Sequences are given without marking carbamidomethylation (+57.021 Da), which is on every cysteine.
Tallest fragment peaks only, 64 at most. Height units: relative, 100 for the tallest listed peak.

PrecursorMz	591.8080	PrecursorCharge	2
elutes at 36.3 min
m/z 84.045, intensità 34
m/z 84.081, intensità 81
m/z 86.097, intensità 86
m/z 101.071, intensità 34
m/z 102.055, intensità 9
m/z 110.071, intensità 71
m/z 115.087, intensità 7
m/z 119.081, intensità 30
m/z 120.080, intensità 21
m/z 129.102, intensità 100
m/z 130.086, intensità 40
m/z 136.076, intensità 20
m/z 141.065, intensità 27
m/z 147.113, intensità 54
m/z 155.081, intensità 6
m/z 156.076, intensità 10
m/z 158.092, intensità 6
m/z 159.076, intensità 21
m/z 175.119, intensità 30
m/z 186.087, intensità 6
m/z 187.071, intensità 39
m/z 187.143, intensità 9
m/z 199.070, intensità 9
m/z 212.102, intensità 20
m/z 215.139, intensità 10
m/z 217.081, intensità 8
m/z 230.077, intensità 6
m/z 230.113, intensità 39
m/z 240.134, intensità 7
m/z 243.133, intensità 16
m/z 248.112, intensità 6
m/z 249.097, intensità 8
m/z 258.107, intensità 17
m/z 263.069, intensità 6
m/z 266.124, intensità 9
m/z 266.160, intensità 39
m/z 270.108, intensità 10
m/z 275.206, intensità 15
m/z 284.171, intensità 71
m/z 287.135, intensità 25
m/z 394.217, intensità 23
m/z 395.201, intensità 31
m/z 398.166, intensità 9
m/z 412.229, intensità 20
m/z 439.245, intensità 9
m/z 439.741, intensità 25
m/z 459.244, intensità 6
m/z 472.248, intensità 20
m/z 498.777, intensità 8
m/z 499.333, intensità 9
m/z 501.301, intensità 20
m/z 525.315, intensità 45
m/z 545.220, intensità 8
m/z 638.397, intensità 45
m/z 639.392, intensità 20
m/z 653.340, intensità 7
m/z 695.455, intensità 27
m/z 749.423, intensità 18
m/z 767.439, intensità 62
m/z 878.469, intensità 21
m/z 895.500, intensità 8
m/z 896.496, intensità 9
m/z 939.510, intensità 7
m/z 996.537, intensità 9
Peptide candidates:
* ADTQELLQHK	99%
Modifications: none; Formula: C50H83N15O18; Mass error: -2.2 ppm; Cleavages seen: 8 of 9
Interpreted peaks:
147.113  y1
284.171  y2
412.229  y3
525.315  y4
638.397  y5
767.439  y6
895.500  y7
996.537  y8
498.777  y8^2
187.071  b2
545.220  b5
129.102  y1-H2O
130.086  y1-NH3
266.160  y2-H2O
394.217  y3-H2O
395.201  y3-NH3
749.423  y6-H2O
878.469  y7-NH3
439.245  y7-H2O^2
439.741  y7-NH3^2
270.108  b3-H2O
398.166  b4-H2O
159.076  a2
199.070  internal DT-H2O
212.102  internal TQ-H2O
215.139  internal EL-CO
217.081  internal DT
230.113  internal TQ
243.133  internal EL
258.107  internal QE
266.124  internal QH
84.045  imm(E-H2O)
84.081  imm(K-NH3)
86.097  imm(L/I)
101.071  imm(Q)
102.055  imm(E)
110.071  imm(H)

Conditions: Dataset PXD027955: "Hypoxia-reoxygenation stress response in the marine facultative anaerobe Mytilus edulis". The analysed material came from Mytilus edulis. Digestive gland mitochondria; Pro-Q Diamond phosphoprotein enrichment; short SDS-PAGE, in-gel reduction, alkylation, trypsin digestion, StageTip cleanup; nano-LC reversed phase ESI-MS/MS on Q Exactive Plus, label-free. Sample details: material: digestive gland mitochondria; extract: phosphoprotein enrichment; treatment: normoxic control. Enzymatic digestion was performed using trypsin.